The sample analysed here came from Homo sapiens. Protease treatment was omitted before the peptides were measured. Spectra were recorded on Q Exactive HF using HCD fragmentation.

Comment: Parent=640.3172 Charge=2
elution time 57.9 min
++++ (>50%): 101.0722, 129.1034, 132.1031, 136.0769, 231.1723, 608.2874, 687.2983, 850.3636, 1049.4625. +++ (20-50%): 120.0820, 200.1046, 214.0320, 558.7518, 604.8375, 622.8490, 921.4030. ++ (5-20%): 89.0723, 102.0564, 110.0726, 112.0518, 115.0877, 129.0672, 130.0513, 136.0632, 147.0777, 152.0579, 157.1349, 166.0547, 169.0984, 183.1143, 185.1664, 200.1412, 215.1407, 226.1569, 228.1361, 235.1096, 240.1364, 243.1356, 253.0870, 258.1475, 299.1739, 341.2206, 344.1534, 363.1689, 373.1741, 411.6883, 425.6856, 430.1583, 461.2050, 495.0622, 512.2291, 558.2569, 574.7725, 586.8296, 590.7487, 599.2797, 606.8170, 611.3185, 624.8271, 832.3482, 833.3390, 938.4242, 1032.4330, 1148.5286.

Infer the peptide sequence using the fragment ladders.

The precursor m/z of 640.3172 at charge 2+ translates to a neutral mass of 1278.620 Da.

The b-ion series, read from the N-terminus, with a start of 1.007 (one proton):
b2 258.1475: +257.1402 = tentatively E + K, or R + T, order unknown
b3 373.1741: +115.0266 = D
b5 558.2569: +185.0828 = tentatively A + N, or G + Q, order unknown
b6 687.2983: +129.0414 = E
b7 850.3636: +163.0653 = Y
b8 921.4030: +71.0394 = A
b9 1049.4625: +128.0595 = Q
b10 1148.5286: +99.0661 = V
Between the last b ion and the whole peptide (MH+ - H2O): 113.09 = L/I

Sequence with mass gaps: (257.1402 Da)D(185.0828 Da)EYAQVL. L stands for leucine or isoleucine, which have the same mass.

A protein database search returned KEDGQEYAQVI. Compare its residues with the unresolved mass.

Gap 257.1402 -> KE (257.138)
Gap 185.0828 -> GQ (185.080)
Total: 1278.609 Da calculated, 1278.620 Da from the precursor.

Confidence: 99%
Fragment matches: 101.0722 imm Q | 102.0564 imm E | 132.1031 y1 | 136.0769 imm Y | 200.1046 int(AQ) | 200.1412 int(QV-28) | 228.1361 int(QV) | 231.1723 y2 | 235.1096 int(YA) | 240.1364 b2-18 | 258.1475 b2 | 299.1739 int(AQV) | 341.2206 y3-18 | 344.1534 b6^2 | 363.1689 int(YAQ) | 373.1741 b3 | 425.6856 b7^2 | 430.1583 int(EDGQ) | 461.2050 b8^2 | 558.2569 b5 | 574.7725 b10^2 | 687.2983 b6 | 832.3482 b7-18 | 833.3390 b7-17 | 850.3636 b7 | 921.4030 b8 | 1032.4330 b9-17 | 1049.4625 b9 | 1148.5286 b10